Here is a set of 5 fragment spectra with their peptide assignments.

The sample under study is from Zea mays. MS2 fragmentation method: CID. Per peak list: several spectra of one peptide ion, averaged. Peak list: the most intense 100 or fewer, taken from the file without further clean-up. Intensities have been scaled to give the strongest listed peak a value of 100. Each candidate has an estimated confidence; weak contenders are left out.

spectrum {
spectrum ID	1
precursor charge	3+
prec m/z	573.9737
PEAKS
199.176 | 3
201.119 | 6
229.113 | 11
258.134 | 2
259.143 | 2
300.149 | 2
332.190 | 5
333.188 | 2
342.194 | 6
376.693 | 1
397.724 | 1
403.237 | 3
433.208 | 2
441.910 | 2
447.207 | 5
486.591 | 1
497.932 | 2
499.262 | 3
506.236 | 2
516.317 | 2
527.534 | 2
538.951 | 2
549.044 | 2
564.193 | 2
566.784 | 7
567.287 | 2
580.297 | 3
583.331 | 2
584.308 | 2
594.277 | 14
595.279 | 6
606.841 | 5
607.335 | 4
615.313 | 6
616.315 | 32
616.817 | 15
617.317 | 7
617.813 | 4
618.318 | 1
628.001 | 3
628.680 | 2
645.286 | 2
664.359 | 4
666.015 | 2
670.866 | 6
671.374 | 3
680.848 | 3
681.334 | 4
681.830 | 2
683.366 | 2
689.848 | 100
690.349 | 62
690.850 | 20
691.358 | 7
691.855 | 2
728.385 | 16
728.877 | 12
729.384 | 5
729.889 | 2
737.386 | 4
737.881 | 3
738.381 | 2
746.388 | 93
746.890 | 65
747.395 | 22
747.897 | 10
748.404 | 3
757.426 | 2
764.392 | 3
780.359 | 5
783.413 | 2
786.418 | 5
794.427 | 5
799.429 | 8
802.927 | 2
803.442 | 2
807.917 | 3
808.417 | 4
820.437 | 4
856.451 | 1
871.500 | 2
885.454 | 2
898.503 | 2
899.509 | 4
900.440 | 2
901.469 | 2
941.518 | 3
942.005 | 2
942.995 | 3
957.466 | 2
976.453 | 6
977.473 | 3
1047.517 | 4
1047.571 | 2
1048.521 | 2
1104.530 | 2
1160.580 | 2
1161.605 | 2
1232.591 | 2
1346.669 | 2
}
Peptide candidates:
1. DLLFVRPDAVFN(deam)GQK - 0.98
Mods: deamidation on N12 | Cleavages seen: 10 of 14
Fragment matches: 332.190 y3; 447.207 y4; 594.277 y5; 764.392 y7; 976.453 y9; 566.784 y10^2+; 616.315 y11^2+; 689.848 y12^2+; 746.388 y13^2+; 497.932 y13^3+; 802.927 y14^2+; 229.113 b2; 342.194 b3; 258.134 y2-NH3; 680.848 y12-H2O^2+; 681.334 y12-NH3^2+; 737.386 y13-H2O^2+; 794.427 y14-NH3^2+; 201.119 a2; 403.237 internal FVR; 516.317 internal LFVR; 333.188 y3 iso1; 567.287 y10^2+ iso1; 595.279 y5 iso1; 616.817 y11^2+ iso1; 617.317 y11^2+ iso2; 617.813 y11^2+ iso3; 681.830 y12-NH3^2+ iso1; 690.349 y12^2+ iso1; 690.850 y12^2+ iso2; 691.358 y12^2+ iso3; 737.881 y13-H2O^2+ iso1; 738.381 y13-H2O^2+ iso2; 746.890 y13^2+ iso1; 747.395 y13^2+ iso2; 747.897 y13^2+ iso3; 803.442 y14^2+ iso1; 977.473 y9 iso1

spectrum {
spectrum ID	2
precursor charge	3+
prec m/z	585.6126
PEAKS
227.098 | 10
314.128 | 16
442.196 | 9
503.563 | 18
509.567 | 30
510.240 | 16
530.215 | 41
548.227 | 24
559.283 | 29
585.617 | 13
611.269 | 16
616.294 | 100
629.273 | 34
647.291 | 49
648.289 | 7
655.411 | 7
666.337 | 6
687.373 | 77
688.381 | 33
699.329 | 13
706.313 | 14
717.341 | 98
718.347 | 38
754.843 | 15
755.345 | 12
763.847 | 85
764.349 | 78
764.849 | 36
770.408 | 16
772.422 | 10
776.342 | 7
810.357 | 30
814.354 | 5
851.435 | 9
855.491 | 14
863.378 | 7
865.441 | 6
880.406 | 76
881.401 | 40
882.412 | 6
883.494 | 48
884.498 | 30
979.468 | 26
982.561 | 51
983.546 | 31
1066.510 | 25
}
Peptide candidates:
1. DLPESFSVYTGSSTHK - 0.90
Mods: none | Cleavages seen: 7 of 15
Fragment matches: 559.283 y5; 616.294 y6; 717.341 y7; 880.406 y8; 979.468 y9; 1066.510 y10; 763.847 y14^2+; 509.567 y14^3+; 776.342 b7; 699.329 y7-H2O; 863.378 y8-NH3; 706.313 y13-H2O^2+; 754.843 y14-H2O^2+; 227.098 internal PE; 314.128 internal PES; 548.227 internal PESFS; 647.291 internal PESFSV; 648.289 internal PESFSV iso1; 718.347 y7 iso1; 755.345 y14-H2O^2+ iso1; 764.349 y14^2+ iso1; 764.849 y14^2+ iso2; 881.401 y8 iso1; 882.412 y8 iso2

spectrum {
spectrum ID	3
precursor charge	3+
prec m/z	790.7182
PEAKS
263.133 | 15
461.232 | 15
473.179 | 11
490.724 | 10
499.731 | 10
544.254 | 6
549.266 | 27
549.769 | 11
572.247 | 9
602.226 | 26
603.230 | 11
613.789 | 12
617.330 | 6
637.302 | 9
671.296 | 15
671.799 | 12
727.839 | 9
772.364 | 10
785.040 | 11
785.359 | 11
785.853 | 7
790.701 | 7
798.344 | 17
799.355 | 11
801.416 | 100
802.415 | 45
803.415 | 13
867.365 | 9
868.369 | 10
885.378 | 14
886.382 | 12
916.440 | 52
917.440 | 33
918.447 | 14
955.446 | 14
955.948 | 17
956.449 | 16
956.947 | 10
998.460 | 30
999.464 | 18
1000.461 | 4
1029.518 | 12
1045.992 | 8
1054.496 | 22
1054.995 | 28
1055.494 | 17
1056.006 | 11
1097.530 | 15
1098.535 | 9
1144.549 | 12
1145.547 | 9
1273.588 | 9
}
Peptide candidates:
1. DHWYPVSLVEDLDPSRPTPF - 0.99
Mods: none | Cleavages seen: 12 of 19
Fragment matches: 263.133 y2; 461.232 y4; 617.330 y5; 801.416 y7; 916.440 y8; 1029.518 y9; 1144.549 y10; 1273.588 y11; 637.302 y11^2+; 602.226 b4; 798.344 b6; 885.378 b7; 998.460 b8; 499.731 b8^2+; 1097.530 b9; 549.266 b9^2+; 613.789 b10^2+; 671.296 b11^2+; 727.839 b12^2+; 785.359 b13^2+; 955.446 b16^2+; 1054.496 b18^2+; 867.365 b7-H2O; 490.724 b8-H2O^2+; 1045.992 b18-NH3^2+; 785.040 parent-NH3^3+; 790.701 parent^3+; 473.179 internal EDLD; 549.769 b9^2+ iso1; 603.230 b4 iso1; 671.799 b11^2+ iso1; 785.853 b13^2+ iso1; 799.355 b6 iso1; 802.415 y7 iso1; 803.415 y7 iso2; 868.369 b7-H2O iso1; 886.382 b7 iso1; 917.440 y8 iso1; 918.447 y8 iso2; 955.948 b16^2+ iso1; 956.449 b16^2+ iso2; 956.947 b16^2+ iso3; 999.464 b8 iso1; 1000.461 b8 iso2; 1054.995 b18^2+ iso1; 1055.494 b18^2+ iso2; 1056.006 b18^2+ iso3; 1098.535 b9 iso1; 1145.547 y10 iso1

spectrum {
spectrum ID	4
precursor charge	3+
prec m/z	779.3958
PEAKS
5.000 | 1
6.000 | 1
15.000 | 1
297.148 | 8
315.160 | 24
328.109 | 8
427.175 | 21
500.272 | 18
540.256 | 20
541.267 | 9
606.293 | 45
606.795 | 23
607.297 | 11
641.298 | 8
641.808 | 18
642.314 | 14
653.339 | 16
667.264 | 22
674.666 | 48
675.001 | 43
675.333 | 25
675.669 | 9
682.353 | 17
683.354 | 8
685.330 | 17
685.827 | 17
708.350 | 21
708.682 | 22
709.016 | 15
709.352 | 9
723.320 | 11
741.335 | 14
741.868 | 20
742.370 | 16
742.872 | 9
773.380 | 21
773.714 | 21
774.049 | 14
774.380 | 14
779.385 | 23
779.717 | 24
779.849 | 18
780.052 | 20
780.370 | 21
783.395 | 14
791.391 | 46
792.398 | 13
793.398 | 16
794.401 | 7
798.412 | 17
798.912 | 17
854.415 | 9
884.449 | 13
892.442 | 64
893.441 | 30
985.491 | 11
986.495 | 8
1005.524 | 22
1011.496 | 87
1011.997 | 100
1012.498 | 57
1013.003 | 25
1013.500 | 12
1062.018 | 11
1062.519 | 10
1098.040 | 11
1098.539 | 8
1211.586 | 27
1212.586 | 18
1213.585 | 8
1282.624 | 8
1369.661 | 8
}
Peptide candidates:
1. AAATPDDVILSAPETTTGEHLAR - 0.99
Mods: none | Cleavages seen: 11 of 22
Fragment matches: 682.353 y6; 783.395 y7; 884.449 y8; 985.491 y9; 1211.586 y11; 606.293 y11^2+; 1282.624 y12; 641.808 y12^2+; 1369.661 y13; 685.330 y13^2+; 741.868 y14^2+; 798.412 y15^2+; 1011.496 y19^2+; 1062.018 y20^2+; 708.350 y20^3+; 315.160 b4; 741.335 b8; 854.415 b9; 297.148 b4-H2O; 723.320 b8-H2O; 773.380 parent-H2O^3+; 779.385 parent^3+; 328.109 internal PDD; 427.175 internal PDDV; 540.256 internal PDDVI; 653.339 internal PDDVIL; 541.267 internal PDDVI iso1; 606.795 y11^2+ iso1; 607.297 y11^2+ iso2; 642.314 y12^2+ iso1; 683.354 y6 iso1; 685.827 y13^2+ iso1; 708.682 y20^3+ iso1; 709.016 y20^3+ iso2; 709.352 y20^3+ iso3; 742.370 y14^2+ iso1; 742.872 y14^2+ iso2; 773.714 parent-H2O^3+ iso1; 774.049 parent-H2O^3+ iso2; 774.380 parent-H2O^3+ iso3; 779.717 parent^3+ iso1; 780.052 parent^3+ iso2; 798.912 y15^2+ iso1; 986.495 y9 iso1; 1011.997 y19^2+ iso1; 1012.498 y19^2+ iso2; 1013.003 y19^2+ iso3; 1062.519 y20^2+ iso1; 1212.586 y11 iso1; 1213.585 y11 iso2

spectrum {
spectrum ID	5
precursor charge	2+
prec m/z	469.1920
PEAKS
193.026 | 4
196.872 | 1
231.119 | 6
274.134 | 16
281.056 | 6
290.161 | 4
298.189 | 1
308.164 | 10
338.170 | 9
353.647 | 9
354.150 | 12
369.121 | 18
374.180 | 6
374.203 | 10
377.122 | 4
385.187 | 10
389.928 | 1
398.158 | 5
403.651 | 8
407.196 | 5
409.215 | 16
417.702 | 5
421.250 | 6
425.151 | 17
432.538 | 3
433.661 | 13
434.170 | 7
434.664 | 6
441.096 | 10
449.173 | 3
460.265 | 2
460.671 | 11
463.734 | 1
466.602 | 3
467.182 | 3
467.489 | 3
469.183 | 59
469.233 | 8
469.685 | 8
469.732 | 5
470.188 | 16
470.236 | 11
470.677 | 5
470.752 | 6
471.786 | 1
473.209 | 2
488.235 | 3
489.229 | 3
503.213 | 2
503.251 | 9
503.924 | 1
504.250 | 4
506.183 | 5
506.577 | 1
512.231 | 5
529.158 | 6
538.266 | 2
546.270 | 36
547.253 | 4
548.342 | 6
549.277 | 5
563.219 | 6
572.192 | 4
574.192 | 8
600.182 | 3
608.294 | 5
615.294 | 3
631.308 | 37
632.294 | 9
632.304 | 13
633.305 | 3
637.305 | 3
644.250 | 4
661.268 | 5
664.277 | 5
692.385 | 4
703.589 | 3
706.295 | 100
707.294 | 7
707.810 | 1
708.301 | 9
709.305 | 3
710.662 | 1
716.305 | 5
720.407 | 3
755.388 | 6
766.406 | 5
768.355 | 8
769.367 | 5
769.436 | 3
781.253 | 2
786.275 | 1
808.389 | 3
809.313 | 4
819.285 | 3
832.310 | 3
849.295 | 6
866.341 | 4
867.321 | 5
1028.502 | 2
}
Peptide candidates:
1. AC(cam)C(cam)HAYR - 0.99
Mods: carbamidomethylation on C2 and carbamidomethylation on C3 | Cleavages seen: 5 of 6
Fragment matches: 338.170 y2; 409.215 y3; 546.270 y4; 706.295 y5; 353.647 y5^2+; 866.341 y6; 433.661 y6^2+; 529.158 b4; 600.182 b5; 849.295 y6-NH3; 425.151 y6-NH3^2+; 572.192 a5; 460.671 parent-NH3^2+; 469.183 parent^2+; 369.121 internal C(cam)HA; 434.170 y6^2+ iso1; 469.685 parent^2+ iso1; 707.294 y5 iso1